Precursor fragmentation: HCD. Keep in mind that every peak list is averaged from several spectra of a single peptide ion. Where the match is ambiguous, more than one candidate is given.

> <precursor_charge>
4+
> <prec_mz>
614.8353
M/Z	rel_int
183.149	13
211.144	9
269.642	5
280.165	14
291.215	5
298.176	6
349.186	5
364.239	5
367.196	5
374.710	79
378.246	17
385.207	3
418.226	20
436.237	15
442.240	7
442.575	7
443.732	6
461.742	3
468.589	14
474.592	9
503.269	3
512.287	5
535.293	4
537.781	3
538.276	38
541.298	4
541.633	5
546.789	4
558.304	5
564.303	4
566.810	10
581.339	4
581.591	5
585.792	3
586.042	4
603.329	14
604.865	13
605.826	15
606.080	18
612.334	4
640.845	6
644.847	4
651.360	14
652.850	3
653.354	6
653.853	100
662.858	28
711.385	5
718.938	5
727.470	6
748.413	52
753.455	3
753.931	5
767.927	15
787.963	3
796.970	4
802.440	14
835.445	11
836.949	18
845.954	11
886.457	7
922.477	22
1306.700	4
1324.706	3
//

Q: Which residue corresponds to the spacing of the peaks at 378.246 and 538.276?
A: Taking the difference yields 160.030, in agreement with cysteine (C) with carbamidomethylation, residue mass 160.031.

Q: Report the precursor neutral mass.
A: Result 2455.312 Da; calc: (m/z − 1.00728) × 4.

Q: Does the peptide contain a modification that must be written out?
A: Yes. Mods: an iTRAQ 4-plex tag on the N-terminus, an iTRAQ 4-plex tag on K1, phosphorylation on S5, carbamidomethylation on C17 and an iTRAQ 4-plex tag on K19.

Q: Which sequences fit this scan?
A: [+144.1021]-K[+144.1021]GLAS[+79.9663]PTSITPISSPLC[+57.0215]SK[+144.1021]
P(correct): 95%
Other possibilities: none close

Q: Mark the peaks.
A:
183.149 int. PI-CO
211.144 int. PI
269.642 y3 2+
280.165 int. PIS-H2O
291.215 y1
298.176 int. PIS
364.239 b5-H3PO4 2+
374.710 y5 2+
378.246 y2
385.207 int. PISS
418.226 y6 2+
503.269 b7-H2O 2+
538.276 y3
546.789 b8-H2O 2+
566.810 y9 2+
603.329 b9-H2O 2+
612.334 b9 2+
651.360 y4
653.853 b10-H2O 2+
662.858 b10 2+
711.385 b11 2+
718.938 b12-H3PO4 2+
727.470 b5-H3PO4
748.413 y5
767.927 b12 2+
802.440 b13-H2O 2+
835.445 y6
845.954 b14-H2O 2+
1306.700 b10-H2O
1324.706 b10

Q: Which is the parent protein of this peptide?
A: Supervillin (Svil, Q8K4L3), residues 1177 to 1195.

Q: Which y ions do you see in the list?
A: y1, y2, y3, y4, y5, y6 and y9.